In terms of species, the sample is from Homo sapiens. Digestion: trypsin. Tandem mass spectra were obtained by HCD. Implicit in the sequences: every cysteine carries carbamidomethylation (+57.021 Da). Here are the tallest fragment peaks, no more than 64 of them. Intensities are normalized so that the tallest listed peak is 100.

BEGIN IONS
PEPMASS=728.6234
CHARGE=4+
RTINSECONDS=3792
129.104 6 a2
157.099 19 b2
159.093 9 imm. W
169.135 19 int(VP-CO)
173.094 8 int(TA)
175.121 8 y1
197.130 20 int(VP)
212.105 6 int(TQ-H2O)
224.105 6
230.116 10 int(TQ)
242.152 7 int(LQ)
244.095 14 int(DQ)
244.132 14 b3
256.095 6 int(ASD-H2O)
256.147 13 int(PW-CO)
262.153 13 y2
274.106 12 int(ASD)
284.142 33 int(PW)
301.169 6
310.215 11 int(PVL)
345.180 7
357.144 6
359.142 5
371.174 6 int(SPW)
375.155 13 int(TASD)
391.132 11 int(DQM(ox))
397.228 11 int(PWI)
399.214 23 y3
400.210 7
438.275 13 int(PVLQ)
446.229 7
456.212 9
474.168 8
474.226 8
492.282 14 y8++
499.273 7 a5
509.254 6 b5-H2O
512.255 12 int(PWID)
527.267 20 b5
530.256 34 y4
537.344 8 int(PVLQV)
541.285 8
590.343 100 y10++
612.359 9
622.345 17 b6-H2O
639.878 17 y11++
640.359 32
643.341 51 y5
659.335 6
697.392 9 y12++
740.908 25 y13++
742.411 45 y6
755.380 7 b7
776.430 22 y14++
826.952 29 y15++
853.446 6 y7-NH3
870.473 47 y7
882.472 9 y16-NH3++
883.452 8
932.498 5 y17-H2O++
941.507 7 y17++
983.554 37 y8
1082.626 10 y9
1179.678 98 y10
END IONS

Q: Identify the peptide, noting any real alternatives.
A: VGSPWIDQM(ox)TQTASDVPVLQVIMHSR, confident, 99%

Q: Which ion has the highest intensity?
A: m/z 590.343 represents y10++, namely the last 10 residues (PVLQVIMHSR), charge 2+.

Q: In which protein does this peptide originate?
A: Probable threonine protease PRSS50 (PRSS50, Q9UI38), residues 166 to 191.